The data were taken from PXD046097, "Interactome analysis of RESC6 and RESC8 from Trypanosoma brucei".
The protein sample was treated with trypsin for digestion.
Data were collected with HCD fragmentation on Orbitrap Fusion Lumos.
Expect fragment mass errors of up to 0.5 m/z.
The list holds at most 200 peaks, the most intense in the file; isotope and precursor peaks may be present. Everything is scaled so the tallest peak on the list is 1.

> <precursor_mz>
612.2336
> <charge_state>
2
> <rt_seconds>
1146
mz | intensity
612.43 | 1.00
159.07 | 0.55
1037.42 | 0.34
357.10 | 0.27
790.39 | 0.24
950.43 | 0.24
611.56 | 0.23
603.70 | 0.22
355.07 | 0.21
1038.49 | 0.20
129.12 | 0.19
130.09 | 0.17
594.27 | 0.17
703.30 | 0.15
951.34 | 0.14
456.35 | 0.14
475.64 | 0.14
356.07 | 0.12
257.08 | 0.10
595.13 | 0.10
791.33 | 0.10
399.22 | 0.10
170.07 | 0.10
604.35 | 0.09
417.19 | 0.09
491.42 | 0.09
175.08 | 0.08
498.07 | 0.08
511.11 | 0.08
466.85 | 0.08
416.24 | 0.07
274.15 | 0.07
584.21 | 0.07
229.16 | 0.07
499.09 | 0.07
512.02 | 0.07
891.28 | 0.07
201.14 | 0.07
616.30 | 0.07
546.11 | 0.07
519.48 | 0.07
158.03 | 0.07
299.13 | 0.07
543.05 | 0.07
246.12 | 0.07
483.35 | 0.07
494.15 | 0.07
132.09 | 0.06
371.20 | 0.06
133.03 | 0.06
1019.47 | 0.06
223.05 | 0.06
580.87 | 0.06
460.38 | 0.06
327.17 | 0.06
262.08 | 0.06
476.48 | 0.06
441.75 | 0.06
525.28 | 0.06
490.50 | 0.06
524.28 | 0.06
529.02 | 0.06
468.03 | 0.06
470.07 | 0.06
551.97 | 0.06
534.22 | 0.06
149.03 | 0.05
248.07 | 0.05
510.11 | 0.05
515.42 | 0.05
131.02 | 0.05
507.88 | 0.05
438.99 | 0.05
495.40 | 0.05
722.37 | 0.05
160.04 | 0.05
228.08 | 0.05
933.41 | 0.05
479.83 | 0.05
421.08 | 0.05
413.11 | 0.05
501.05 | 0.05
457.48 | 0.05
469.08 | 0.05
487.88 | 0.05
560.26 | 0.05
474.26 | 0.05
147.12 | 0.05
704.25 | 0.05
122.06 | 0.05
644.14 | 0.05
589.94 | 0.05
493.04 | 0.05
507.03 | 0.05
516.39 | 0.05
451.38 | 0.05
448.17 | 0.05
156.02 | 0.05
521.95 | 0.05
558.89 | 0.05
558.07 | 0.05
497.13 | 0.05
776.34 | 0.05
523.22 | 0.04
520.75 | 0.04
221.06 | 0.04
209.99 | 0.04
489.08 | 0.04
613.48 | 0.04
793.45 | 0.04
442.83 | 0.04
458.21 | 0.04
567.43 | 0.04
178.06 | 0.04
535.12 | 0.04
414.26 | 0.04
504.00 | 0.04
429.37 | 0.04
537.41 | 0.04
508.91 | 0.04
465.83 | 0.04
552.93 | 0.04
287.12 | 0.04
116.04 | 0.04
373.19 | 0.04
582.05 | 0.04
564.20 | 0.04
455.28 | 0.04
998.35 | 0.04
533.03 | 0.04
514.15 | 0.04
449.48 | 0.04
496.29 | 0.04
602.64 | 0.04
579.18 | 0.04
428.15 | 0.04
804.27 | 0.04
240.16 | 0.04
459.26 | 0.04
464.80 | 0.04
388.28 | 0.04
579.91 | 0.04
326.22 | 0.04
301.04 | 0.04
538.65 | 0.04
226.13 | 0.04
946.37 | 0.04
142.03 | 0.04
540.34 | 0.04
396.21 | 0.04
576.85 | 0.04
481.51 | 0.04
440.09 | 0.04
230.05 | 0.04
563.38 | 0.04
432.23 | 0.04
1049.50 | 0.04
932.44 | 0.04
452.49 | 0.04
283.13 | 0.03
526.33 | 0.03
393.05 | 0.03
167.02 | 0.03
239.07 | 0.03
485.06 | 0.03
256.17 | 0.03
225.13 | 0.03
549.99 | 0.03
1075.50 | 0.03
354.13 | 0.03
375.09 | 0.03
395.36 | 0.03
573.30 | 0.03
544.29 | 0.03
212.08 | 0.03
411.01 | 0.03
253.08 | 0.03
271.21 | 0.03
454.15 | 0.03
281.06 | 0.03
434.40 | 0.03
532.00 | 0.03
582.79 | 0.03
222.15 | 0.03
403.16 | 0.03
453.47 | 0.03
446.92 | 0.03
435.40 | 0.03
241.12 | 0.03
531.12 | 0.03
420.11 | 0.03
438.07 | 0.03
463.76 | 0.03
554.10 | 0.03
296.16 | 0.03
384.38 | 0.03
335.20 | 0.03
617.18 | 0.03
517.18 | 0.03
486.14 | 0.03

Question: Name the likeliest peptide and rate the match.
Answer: WSC[Carbamidomethyl]SSC[Carbamidomethyl]GHDK (confidence 0.99)

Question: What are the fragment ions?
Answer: 129.12 = y1-H2O; 147.12 = y1; 246.12 = a2; 256.17 = b2-H2O; 274.15 = b2; 399.22 = y3; 416.24 = b3-H2O; 456.35 = y4; 457.48 = y4 13C; 603.70 = p-H2O^2+; 616.30 = y5; 617.18 = y5 13C; 703.30 = y6; 704.25 = y6 13C; 790.39 = y7; 791.33 = y7 13C; 933.41 = y8-NH3; 950.43 = y8; 951.34 = y8 13C; 1037.42 = y9; 1038.49 = y9 13C

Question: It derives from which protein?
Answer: RanBP2-type domain-containing protein (Tb10.70.1120, Q38B22), residues 258 to 267.